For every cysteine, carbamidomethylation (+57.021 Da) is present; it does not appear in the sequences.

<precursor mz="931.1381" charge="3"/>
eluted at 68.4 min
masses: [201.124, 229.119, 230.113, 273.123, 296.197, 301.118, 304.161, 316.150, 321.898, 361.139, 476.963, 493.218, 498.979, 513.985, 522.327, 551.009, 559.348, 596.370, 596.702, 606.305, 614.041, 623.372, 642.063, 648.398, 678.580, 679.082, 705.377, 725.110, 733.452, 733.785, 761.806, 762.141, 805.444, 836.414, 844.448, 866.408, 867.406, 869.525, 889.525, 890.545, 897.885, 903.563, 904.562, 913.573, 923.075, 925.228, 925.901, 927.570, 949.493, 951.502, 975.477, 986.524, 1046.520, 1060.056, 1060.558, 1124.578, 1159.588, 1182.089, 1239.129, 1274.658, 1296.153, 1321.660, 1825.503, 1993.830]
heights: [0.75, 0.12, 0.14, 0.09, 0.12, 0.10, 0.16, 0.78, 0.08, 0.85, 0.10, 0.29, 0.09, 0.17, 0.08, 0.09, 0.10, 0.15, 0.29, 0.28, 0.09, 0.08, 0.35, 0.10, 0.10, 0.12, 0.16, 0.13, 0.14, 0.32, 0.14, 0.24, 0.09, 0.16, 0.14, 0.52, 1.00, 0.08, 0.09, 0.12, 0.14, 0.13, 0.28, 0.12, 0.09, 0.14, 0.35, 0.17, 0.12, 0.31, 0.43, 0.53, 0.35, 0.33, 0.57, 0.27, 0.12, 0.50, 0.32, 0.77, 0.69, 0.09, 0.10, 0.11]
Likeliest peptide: SLDLDEFANVGLDKPIDLMVLSACR
Match probability: 0.99
PTMs: only the fixed ones; Chemical formula: C121H199N31O40S2; Bonds covered: 13 of 24; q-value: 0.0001; Protein: Slr1753 protein (slr1753, P73032); Location: 1607-1631; Protein's organism: Synechocystis sp.; Order not fixed by the main ion series: S1-L2, A8-V10, G11-K14, P15-D17, S22-R25
Matched peaks: b3 (316.150), y11 (1274.658), b2 (201.124), y23++ (1296.153), y19++ isotope (1060.558), y18++ (986.524), y21++ (1182.089), y9-H2O (1046.520), y19++ (1060.056), y4 (493.218), y5 (606.305), y20++ (1124.578), y7 (836.414), y6 (705.377), y15++ (844.448), y8 (949.493), y10-H2O (1159.588)

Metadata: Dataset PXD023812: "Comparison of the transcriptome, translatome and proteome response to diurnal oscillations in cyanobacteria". The sample was prepared from Synechocystis sp. PCC 6803 substr. GT-I. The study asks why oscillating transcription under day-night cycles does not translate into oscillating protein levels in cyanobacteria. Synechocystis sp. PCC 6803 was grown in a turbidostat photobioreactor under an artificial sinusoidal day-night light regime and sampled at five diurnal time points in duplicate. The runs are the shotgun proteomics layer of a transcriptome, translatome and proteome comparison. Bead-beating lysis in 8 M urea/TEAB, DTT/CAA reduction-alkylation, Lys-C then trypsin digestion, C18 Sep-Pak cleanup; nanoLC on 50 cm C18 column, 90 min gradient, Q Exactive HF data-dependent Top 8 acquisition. Experimental condition: strain: PCC 6803 substrain GT-I; material: cells; medium: BG-11; setting: turbidostat photobioreactor, artificial day-night light regime, 7% CO2. Cleaved with trypsin. Spectra from Q Exactive HF, fragmentation method HCD.